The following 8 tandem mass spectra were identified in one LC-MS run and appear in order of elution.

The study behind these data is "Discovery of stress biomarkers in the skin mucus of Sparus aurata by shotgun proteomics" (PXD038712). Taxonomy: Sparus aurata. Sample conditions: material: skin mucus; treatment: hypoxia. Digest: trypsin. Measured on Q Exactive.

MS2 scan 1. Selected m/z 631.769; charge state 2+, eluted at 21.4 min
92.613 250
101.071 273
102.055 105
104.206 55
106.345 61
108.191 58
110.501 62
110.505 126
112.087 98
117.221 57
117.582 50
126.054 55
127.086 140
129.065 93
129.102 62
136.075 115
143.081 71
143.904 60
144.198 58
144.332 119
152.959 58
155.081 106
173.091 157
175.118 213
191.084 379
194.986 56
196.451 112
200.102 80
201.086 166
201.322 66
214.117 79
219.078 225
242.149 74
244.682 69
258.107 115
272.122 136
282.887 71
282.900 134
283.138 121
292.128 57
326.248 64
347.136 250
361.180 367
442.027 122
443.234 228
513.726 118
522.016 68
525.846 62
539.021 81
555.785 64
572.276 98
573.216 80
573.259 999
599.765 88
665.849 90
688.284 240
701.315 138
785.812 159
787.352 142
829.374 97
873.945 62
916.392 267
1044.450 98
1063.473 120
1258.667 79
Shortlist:
* M(ox)AQEVDPDGER, 99%
Ion assignments: 101.071 = imm. Q, 102.055 = imm. E, 112.087 = imm. R-NH3, 155.081 = b2-CH4SO, 175.118 = y1, 191.084 = a2, 219.078 = b2, 283.138 = b3-CH4SO, 347.136 = b3, 361.180 = y3, 513.726 = y9-H2O++, 573.259 = y5, 599.765 = parent-CH4SO++, 688.284 = y6, 787.352 = y7, 916.392 = y8, 1044.450 = y9

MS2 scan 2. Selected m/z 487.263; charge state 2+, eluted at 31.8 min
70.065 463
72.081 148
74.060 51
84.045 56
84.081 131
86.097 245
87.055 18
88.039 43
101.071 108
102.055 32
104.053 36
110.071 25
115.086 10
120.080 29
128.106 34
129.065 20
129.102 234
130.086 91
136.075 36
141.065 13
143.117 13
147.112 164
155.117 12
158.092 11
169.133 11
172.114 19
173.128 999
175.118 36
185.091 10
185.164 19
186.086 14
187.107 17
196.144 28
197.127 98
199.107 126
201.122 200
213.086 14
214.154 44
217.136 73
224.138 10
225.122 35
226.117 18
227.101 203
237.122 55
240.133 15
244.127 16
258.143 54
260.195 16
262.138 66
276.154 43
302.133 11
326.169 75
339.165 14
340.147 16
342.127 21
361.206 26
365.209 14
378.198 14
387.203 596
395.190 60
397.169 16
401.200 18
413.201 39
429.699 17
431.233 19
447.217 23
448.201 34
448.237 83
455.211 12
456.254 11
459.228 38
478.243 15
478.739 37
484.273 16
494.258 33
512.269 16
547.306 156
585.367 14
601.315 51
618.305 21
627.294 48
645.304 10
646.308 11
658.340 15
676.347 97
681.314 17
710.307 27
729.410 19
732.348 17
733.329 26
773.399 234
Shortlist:
* TVPEVSVDK, 99%
Ion assignments: 70.065 = imm. P, 72.081 = imm. V, 74.060 = a1, 84.045 = imm. E-H2O, 84.081 = imm. K-NH3, 88.039 = imm. D, 102.055 = imm. E, 129.102 = y1-H2O, 130.086 = y1-NH3, 147.112 = y1, 169.133 = int VP-CO, 173.128 = a2, 187.107 = int VS, 197.127 = int VP, 199.107 = int PE-CO, 201.122 = b2, 227.101 = int PE, 244.127 = y2-H2O, 262.138 = y2, 302.133 = int SVD, 326.169 = int VPE, 361.206 = y3, 378.198 = y7-H2O++, 387.203 = y7++, 401.200 = int VSVD, 413.201 = int PEVS, 448.237 = y4, 512.269 = int PEVSV, 547.306 = y5, 627.294 = int PEVSVD, 658.340 = y6-H2O, 676.347 = y6, 773.399 = y7

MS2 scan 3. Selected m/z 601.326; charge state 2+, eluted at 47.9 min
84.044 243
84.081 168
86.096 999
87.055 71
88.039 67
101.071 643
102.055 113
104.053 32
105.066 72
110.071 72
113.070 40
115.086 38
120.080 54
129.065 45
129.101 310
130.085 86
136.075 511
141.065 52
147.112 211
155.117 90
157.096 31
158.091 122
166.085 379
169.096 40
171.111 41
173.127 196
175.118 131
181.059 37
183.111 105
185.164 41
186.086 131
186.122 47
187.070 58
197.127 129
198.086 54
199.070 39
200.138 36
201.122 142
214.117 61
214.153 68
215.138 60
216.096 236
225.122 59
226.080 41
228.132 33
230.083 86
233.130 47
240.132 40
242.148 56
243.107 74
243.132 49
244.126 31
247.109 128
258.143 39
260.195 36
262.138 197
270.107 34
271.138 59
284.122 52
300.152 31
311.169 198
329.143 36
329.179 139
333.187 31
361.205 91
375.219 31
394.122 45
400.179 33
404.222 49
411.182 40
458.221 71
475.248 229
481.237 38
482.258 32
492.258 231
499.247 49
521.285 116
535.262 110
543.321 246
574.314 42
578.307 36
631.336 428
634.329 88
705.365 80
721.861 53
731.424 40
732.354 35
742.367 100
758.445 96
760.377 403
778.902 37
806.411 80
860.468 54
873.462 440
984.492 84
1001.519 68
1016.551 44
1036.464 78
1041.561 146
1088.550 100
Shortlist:
* LSQLEGVNVDK, 99%
Ion assignments: 84.044 = imm. E-H2O, 84.081 = imm. K-NH3, 86.096 = imm. L/I, 87.055 = imm. N, 88.039 = imm. D, 101.071 = imm. Q, 102.055 = imm. E, 129.101 = y1-H2O, 130.085 = y1-NH3, 147.112 = y1, 173.127 = a2, 183.111 = b2-H2O, 201.122 = b2, 244.126 = y2-H2O, 262.138 = y2, 271.138 = int GVN, 300.152 = int LEG, 311.169 = b3-H2O, 329.143 = int NVD, 329.179 = b3, 361.205 = y3, 400.179 = int EGVN, 458.221 = y4-NH3, 475.248 = y4, 492.258 = y9-H2O++, 574.314 = y5, 631.336 = y6, 742.367 = y7-H2O, 760.377 = y7, 873.462 = y8, 984.492 = y9-NH3, 1001.519 = y9, 1088.550 = y10

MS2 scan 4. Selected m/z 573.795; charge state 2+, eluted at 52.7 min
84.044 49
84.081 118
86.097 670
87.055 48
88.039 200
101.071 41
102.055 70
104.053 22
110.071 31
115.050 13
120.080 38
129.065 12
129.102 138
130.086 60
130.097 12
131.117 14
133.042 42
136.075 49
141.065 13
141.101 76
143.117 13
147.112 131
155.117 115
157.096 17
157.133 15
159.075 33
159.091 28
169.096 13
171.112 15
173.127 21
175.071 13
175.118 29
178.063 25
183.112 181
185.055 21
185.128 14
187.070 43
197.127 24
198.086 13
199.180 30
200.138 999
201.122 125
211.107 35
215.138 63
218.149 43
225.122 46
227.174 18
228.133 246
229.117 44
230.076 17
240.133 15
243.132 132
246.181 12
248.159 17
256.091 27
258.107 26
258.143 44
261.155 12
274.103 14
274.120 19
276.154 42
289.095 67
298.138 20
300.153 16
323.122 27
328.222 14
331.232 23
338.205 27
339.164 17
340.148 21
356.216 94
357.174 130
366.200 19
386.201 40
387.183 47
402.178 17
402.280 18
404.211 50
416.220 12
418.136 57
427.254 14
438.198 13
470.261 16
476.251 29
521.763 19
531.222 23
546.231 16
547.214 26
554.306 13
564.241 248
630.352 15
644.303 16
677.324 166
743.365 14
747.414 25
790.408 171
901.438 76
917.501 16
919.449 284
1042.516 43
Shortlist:
* NIELIC(cam)QEK, 99%
Ion assignments: 84.044 = imm. E-H2O, 84.081 = imm. K-NH3, 86.097 = imm. L/I, 87.055 = a1, 101.071 = imm. Q, 102.055 = imm. E, 129.102 = y1-H2O, 130.086 = y1-NH3, 133.042 = imm. C(cam), 147.112 = y1, 199.180 = int LI-CO, 200.138 = a2, 211.107 = b2-NH3, 215.138 = int IE-CO, 225.122 = int IE-H2O, 227.174 = int LI, 228.133 = b2, 243.132 = int IE, 258.107 = int QE, 258.143 = y2-H2O, 274.120 = int IC(cam), 276.154 = y2, 289.095 = int C(cam)Q, 338.205 = int IEL-H2O, 339.164 = y5++, 340.148 = b3-NH3, 356.216 = int IEL, 357.174 = b3, 386.201 = y3-H2O, 387.183 = y3-NH3, 402.178 = int IC(cam)Q, 404.211 = y3, 418.136 = int C(cam)QE, 470.261 = b4, 531.222 = int IC(cam)QE, 546.231 = y4-H2O, 547.214 = y4-NH3, 564.241 = y4, 677.324 = y5, 743.365 = b6, 790.408 = y6, 901.438 = y7-H2O, 919.449 = y7

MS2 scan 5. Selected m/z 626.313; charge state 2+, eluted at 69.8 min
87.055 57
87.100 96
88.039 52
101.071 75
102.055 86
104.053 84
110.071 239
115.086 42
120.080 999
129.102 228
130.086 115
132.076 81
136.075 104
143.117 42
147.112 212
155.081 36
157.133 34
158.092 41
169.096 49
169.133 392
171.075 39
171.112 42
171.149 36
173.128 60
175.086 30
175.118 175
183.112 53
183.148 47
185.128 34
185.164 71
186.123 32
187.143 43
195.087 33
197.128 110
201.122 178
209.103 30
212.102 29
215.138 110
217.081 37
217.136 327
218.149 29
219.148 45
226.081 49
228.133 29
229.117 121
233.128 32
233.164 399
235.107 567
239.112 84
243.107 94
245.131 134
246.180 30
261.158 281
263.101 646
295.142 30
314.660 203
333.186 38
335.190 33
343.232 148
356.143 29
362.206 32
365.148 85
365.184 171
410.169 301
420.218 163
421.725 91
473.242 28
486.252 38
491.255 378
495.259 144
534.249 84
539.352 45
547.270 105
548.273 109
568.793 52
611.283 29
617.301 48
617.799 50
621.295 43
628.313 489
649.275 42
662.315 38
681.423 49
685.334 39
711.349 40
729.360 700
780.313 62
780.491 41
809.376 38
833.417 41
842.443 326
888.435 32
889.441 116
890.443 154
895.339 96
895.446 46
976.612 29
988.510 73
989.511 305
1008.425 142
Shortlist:
* DFFLTHASSAR, 90%
Ion assignments: 88.039 = a1, 110.071 = imm. H, 120.080 = imm. F, 158.092 = y1-NH3, 175.118 = y1, 187.143 = int LT-CO, 197.128 = int LT-H2O, 209.103 = int HA, 215.138 = int LT, 233.164 = int FL-CO, 235.107 = a2, 239.112 = int TH, 261.158 = int FL, 263.101 = b2, 295.142 = int FF, 314.660 = y6++, 333.186 = y3, 362.206 = int FLT, 365.184 = y7++, 410.169 = b3, 420.218 = y4, 421.725 = y8++, 473.242 = y5-H2O, 486.252 = y9-H2O++, 491.255 = y5, 495.259 = y9++, 568.793 = y10++, 611.283 = y6-NH3, 617.301 = parent-H2O++, 617.799 = parent-NH3++, 628.313 = y6, 711.349 = y7-H2O, 729.360 = y7, 842.443 = y8, 989.511 = y9

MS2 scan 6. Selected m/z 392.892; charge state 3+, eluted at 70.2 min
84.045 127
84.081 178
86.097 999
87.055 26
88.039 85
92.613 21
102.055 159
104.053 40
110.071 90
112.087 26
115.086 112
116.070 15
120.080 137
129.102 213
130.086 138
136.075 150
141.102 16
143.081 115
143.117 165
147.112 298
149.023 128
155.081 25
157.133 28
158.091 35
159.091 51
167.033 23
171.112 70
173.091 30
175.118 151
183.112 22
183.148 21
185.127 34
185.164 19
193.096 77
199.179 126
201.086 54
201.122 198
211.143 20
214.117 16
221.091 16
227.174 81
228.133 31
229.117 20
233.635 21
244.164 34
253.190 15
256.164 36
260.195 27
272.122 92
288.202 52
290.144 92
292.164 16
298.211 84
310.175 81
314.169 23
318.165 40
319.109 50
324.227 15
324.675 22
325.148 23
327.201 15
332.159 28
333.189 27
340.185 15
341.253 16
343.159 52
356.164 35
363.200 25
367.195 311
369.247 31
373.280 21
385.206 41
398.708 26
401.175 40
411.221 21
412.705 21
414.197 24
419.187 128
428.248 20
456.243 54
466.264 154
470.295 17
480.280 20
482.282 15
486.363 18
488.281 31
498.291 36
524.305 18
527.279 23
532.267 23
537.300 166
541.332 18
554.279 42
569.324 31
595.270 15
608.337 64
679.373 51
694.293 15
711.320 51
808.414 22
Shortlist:
* LLAAEAAAVGYK, 99%
Ion assignments: 84.045 = imm. E-H2O, 84.081 = imm. K-NH3, 86.097 = imm. L/I, 102.055 = imm. E, 115.086 = int AA-CO, 129.102 = y1-H2O, 130.086 = y1-NH3, 136.075 = imm. Y, 143.081 = int AA, 143.117 = int AV-CO, 147.112 = y1, 157.133 = int LA-CO, 171.112 = int AV, 173.091 = int AE-CO, 185.127 = int LA, 193.096 = int GY-CO, 199.179 = a2, 201.086 = int AE, 214.117 = int AAA, 221.091 = int GY, 227.174 = b2, 228.133 = int AVG, 233.635 = y4++, 256.164 = int LAA, 272.122 = int AAE, 292.164 = y2-H2O, 298.211 = b3, 310.175 = y2, 341.253 = a4, 343.159 = int AAEA, 367.195 = y3, 369.247 = b4, 385.206 = int LAAE, 466.264 = y4, 470.295 = a5, 480.280 = b5-H2O, 498.291 = b5, 537.300 = y5, 541.332 = a6, 569.324 = b6, 608.337 = y6, 679.373 = y7, 808.414 = y8

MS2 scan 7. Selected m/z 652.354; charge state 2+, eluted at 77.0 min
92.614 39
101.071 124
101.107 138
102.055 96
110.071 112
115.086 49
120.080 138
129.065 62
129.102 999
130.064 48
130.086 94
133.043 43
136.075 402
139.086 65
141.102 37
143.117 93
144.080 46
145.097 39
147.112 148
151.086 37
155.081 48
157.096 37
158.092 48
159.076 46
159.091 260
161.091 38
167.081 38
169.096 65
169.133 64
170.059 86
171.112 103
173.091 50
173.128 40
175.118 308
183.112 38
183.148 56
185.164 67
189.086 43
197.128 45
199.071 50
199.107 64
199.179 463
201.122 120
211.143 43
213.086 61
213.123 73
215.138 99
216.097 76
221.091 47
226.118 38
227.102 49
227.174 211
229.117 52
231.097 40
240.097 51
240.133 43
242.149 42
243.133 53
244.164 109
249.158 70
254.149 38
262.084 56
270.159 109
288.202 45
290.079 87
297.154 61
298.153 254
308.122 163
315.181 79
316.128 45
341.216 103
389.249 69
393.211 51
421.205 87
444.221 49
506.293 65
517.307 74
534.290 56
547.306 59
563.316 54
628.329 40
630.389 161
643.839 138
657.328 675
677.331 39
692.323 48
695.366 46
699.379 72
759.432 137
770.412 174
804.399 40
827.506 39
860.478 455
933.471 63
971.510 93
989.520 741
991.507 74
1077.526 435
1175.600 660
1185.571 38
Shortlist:
* KWETELQTLR, 99%
Ion assignments: 101.071 = imm. Q, 101.107 = a1, 102.055 = imm. E, 158.092 = y1-NH3, 159.091 = imm. W, 175.118 = y1, 288.202 = y2, 298.153 = b2-NH3, 315.181 = b2, 389.249 = y3, 444.221 = b3, 517.307 = y4, 630.389 = y5, 643.839 = parent-NH3++, 759.432 = y6, 860.478 = y7, 971.510 = y8-H2O, 989.520 = y8, 1175.600 = y9

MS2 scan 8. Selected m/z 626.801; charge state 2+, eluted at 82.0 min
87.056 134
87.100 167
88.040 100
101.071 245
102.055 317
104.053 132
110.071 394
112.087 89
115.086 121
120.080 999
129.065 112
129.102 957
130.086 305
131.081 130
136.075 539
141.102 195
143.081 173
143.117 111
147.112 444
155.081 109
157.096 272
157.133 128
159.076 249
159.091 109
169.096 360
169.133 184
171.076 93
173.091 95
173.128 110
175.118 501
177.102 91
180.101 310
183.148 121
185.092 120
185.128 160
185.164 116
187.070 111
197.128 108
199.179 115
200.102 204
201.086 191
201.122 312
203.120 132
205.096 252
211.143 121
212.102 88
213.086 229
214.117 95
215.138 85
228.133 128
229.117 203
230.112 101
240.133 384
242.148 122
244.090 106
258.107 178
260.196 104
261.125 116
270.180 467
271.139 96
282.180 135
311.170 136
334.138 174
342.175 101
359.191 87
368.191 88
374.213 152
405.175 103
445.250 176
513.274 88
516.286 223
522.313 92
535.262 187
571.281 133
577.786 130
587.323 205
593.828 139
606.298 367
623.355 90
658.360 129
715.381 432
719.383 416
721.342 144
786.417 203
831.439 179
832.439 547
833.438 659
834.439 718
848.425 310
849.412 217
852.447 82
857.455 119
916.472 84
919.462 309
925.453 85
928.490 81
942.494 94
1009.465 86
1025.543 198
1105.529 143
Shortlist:
* FGEAELAC(cam)SLR, 99%
Ion assignments: 102.055 = imm. E, 112.087 = imm. R-NH3, 120.080 = imm. F, 175.118 = y1, 177.102 = a2, 205.096 = b2, 334.138 = b3, 405.175 = b4, 535.262 = y4, 606.298 = y5, 719.383 = y6, 848.425 = y7, 919.462 = y8, 1105.529 = y10